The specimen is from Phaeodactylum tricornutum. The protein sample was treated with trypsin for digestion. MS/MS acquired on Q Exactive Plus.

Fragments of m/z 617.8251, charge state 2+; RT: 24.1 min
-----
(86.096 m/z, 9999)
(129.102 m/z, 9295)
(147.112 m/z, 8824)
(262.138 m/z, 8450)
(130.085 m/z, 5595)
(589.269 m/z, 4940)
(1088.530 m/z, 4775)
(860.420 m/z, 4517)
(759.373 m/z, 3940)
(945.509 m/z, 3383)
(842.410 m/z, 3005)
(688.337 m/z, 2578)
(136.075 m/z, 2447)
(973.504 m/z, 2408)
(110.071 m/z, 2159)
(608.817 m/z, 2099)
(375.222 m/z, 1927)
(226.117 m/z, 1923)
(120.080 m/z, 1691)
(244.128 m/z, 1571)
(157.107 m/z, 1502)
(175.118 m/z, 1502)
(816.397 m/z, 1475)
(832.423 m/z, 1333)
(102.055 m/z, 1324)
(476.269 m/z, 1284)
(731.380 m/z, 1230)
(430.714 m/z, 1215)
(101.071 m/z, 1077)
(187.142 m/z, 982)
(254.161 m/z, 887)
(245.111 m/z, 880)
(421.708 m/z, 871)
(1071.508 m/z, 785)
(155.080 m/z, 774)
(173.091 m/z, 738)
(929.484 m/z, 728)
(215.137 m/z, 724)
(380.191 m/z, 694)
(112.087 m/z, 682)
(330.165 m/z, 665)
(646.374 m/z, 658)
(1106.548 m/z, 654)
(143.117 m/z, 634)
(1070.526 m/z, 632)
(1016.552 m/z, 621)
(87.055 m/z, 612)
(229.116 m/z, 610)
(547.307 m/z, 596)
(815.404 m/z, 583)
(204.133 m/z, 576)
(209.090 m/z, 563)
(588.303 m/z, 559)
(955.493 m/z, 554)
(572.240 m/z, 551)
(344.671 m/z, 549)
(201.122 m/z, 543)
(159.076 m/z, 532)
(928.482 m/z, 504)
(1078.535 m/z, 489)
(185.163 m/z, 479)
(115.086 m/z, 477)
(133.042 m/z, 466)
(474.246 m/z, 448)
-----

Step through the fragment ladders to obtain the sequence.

For the precursor at m/z 617.8251 in charge state 2+, the neutral mass is 1233.636 Da.

y ions: C-terminus first, starting mass water plus a proton (19.018):
y1 147.112: +128.094 = K
y2 262.138: +115.026 = D
y3 375.222: +113.084 = L/I
y4 476.269: +101.047 = T
y5 547.307: +71.038 = A
y6 646.374: +99.067 = V
y? 1078.535: +432.161 = a stretch of undetermined residues
Last y ion to whole peptide (MH+): 156.11 = R

The b series is read from the N-terminus and starts from a proton (1.007):
b2 254.161: +253.154 = possibly P + R
b4 474.246: +220.085 = possibly G + Y
b5 589.269: +115.023 = D
b6 688.337: +99.068 = V
b7 759.373: +71.036 = A
b8 860.420: +101.047 = T
b9 973.504: +113.084 = L/I
b10 1088.530: +115.026 = D
What is left from the last b ion to MH+ less water: 128.10 = K

Between the cleavages of b 254.161 and y 1078.535, by the precursor mass: 97.05 = P

Partial sequence: RP<gap 220.085>DVATLDK. Read L as L or I.

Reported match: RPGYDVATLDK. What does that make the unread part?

The gap of 220.085 is GY, calculated 220.085.
Peptide mass: 1233.635 Da (calculated).

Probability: 99%
Fragment assignments:
imm. L/I 86.096
imm. R-NH3 112.087
y1-H2O 129.102
y1-NH3 130.085
imm. Y 136.075
y1 147.112
int. PG 155.080
int. AT 173.091
int. TL-CO 187.142
int. LD-CO 201.122
int. TL 215.137
int. LD 229.116
y2-H2O 244.128
y2-NH3 245.111
b2 254.161
y2 262.138
int. TLD 330.165
b6²⁺ 344.671
y3 375.222
b7²⁺ 380.191
b8-H2O²⁺ 421.708
b8²⁺ 430.714
b4 474.246
y4 476.269
y5 547.307
b5-NH3 572.240
b5 589.269
precursor-H2O²⁺ 608.817
y6 646.374
b6 688.337
a7 731.380
b7 759.373
a8 832.423
b8-H2O 842.410
b8 860.420
a9 945.509
b9-H2O 955.493
b9 973.504
b10-H2O 1070.526
b10-NH3 1071.508
y10 1078.535
b10 1088.530